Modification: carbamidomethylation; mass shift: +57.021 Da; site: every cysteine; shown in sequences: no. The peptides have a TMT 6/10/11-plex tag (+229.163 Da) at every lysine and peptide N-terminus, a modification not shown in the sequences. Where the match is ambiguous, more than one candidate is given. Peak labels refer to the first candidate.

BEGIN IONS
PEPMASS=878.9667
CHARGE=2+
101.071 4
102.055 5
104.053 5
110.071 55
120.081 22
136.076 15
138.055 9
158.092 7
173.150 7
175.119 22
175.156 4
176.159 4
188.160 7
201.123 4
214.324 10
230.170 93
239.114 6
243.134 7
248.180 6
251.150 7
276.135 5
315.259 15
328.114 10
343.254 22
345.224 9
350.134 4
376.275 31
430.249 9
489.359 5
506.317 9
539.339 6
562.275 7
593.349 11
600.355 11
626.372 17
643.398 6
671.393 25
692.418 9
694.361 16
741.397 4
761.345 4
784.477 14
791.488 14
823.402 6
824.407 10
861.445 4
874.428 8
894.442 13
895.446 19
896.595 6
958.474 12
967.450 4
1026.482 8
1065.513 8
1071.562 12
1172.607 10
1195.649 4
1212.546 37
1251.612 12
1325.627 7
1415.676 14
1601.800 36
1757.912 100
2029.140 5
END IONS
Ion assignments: 175.119 -> y1 +R; 562.275 -> y4 +ICN; 1065.513 -> y8; 1251.612 -> y10 +SV; 343.254 -> b1 +L; 506.317 -> b2 +Y; 593.349 -> b3 +S; 692.418 -> b4 +V; 791.488 -> b5 +V; 1195.649 -> b8 +FQE; 158.092 -> y1-NH3; 315.259 -> a1; 101.071 -> imm(Q); 102.055 -> imm(E); 120.081 -> imm(F); 136.076 -> imm(Y); 230.170 -> intact tag
Best match: LYSVVFQEICNR (0.99)
PTMs: only the fixed ones
Calculated mass: 1755.9181 Da
Matched intensity: 31%
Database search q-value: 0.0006
Source protein: Pseudouridine-5'-phosphatase (PUDP, Q08623)
Residues: 25-36
Organism: Homo sapiens

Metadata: Organism: Homo sapiens. Sample details: material: esophageal biopsy; multiplexed: Barrett's esophagus, paired adjacent normal and non-Barrett's control biopsies. Proteolysis was carried out with trypsin. The instrument was Q Exactive HF-X. Fragment m/z values are singly charged equivalents where a charge could be assigned, and as recorded otherwise.